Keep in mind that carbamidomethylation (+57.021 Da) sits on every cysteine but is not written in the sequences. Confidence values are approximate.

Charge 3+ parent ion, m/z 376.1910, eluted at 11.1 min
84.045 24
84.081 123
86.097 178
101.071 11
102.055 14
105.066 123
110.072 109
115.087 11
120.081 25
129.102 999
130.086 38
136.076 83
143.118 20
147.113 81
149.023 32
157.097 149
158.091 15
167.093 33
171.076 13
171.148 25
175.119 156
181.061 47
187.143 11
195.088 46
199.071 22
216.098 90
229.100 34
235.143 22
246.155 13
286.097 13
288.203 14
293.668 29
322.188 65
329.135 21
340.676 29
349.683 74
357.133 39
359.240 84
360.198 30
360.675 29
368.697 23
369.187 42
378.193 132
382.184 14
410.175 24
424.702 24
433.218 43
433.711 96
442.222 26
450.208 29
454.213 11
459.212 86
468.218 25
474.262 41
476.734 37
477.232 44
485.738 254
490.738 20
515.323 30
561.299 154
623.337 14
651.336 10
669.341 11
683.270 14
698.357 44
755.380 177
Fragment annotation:
175.119: y1
288.203: y2
359.240: y3
474.262: y4
561.299: y5
698.357: y6
349.683: y6^2
755.380: y7
378.193: y7^2
442.222: y8^2
485.738: y9^2
157.097: b2
158.091: y1-NH3
340.676: y6-H2O^2
369.187: y7-H2O^2
433.218: y8-H2O^2
433.711: y8-NH3^2
468.218: b10-NH3^2
129.102: a2
167.093: internal GH-CO
195.088: internal GH
216.098: internal SQ
410.175: internal SQGH
84.045: Q-NH3 immonium
86.097: L/I immonium
101.071: Q immonium
110.072: H immonium
Interpretation: GVSQGHSDAIR (confidence 99%)
Mass error: -1.3 ppm
Backbone bonds with an ion: 9 of 10

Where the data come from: The digest was prepared with trypsin.